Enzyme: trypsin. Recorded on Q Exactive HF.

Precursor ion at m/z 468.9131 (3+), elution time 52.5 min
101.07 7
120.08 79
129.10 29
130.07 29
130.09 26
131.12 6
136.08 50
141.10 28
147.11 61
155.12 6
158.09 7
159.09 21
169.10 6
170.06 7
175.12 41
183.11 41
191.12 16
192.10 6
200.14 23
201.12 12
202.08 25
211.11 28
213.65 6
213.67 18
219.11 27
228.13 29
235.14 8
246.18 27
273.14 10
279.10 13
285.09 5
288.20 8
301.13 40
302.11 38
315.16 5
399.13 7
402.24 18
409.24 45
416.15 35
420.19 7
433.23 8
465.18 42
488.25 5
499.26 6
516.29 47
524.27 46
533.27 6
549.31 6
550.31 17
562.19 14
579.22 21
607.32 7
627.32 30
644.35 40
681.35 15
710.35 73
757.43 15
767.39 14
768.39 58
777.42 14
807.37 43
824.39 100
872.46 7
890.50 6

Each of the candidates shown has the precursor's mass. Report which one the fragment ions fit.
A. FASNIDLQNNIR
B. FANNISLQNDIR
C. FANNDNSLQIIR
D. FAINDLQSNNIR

It's A: FASNIDLQNNIR. Matched b and y ion counts: 10 for A, 3 for B, 3 for C and 5 for D.

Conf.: almost certain, 99%
Assigned peaks: 101.07: immonium Q, 120.08: immonium F, 158.09: y1-NH3, 175.12: y1, 191.12: a2, 219.11: b2, 288.20: y2, 315.16: internal SNI, 402.24: y3, 420.19: b4, 499.26: y4-NH3, 516.29: y4, 533.27: b5, 627.32: y5-NH3, 644.35: y5, 757.43: y6, 872.46: y7